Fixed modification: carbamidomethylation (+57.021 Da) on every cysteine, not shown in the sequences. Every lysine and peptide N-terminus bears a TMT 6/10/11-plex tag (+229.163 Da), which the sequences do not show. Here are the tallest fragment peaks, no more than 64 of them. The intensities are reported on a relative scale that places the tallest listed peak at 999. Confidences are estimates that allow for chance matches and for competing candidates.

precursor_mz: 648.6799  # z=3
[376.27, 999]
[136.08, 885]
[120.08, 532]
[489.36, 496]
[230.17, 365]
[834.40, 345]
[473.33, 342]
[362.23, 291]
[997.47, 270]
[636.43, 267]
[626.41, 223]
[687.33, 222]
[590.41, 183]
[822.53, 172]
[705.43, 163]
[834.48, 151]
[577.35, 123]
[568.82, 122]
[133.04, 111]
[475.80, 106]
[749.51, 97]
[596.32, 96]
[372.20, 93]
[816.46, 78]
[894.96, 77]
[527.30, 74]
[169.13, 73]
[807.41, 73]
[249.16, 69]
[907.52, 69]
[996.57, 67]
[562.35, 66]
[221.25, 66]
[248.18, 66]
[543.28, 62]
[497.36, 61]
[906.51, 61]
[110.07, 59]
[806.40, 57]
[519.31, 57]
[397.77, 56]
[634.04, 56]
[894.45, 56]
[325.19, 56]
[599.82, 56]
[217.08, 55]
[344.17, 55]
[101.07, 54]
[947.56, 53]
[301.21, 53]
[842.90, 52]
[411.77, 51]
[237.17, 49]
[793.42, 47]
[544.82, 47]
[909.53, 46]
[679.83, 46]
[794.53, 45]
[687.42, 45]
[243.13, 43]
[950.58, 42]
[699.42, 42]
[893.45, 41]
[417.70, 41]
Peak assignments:
376.27	y1 +K
489.36	y2 +L
590.41	y3 +T
705.43	y4 +D
834.48	y5 +E
947.56	y6 +I
301.21	b1 +A
527.30	b3 +PE
687.33	b4 +C
834.40	b5 +F
997.47	b6 +Y
687.42	y4-H2O
816.46	y5-H2O
806.40	a5
217.08	int DT
243.13	int IE
120.08	imm F
133.04	imm C(cam)
136.08	imm Y
230.17	tag ion
Peptide: APECFYIEDTLK
Assignment confidence: 0.99
Mods: only the fixed ones | Elemental formula: C83[13C]8H140N16[15N]2O26S | Mass error: +3.2 ppm | Explained intensity: 58% | Bonds covered: 10 of 11 | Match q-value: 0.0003 | Precursor neutral mass: 1943.018 Da

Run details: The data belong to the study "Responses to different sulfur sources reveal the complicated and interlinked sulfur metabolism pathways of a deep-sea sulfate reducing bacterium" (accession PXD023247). Material from Oceanidesulfovibrio marinus was analysed. The sample: run type: fraction series; strain: CS1; material: cells. Digest: trypsin. Peptides were fragmented with HCD and the spectra were recorded on Q Exactive Plus.